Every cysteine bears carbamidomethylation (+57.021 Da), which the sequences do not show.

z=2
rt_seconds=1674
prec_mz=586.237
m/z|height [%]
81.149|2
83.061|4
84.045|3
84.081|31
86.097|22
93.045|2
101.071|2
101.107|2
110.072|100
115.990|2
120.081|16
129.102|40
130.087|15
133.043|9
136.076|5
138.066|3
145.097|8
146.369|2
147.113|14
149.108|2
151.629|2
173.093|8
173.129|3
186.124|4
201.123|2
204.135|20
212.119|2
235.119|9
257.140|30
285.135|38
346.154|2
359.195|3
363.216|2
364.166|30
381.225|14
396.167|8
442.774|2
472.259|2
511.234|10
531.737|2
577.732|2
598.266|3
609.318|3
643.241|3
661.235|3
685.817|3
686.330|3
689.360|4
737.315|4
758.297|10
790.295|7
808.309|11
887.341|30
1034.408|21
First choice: HFECSFCGK
Confidence: secure, 99%
Share of listed intensity explained: 78%
Bond coverage: 8 of 8
Precursor neutral mass: 1170.459 Da
Stretches of unproven order: none
Matched peaks: y1 = 147.113, y2 = 204.135, y3 = 364.166, y4 = 511.234, y5 = 598.266, y6 = 758.297, y7 = 887.341, y8 = 1034.408, b2 = 285.135, b5 = 661.235, b6 = 808.309, y1-H2O = 129.102, y1-NH3 = 130.087, y2-H2O = 186.124, y3-H2O = 346.154, b3-H2O = 396.167, b6-H2O = 790.295, a2 = 257.140, immonium E-H2O = 84.045, immonium K-NH3 = 84.081, immonium K = 101.107, immonium H = 110.072, immonium F = 120.081, immonium C(cam) = 133.043

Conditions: Sampled organism(s): Homo sapiens. Sample details: strain: U2OS; treatment: untreated; time: 0 h; extract: His10-SUMO-2 conjugate purification (denaturing). The sample was digested using trypsin. Fragmentation by HCD.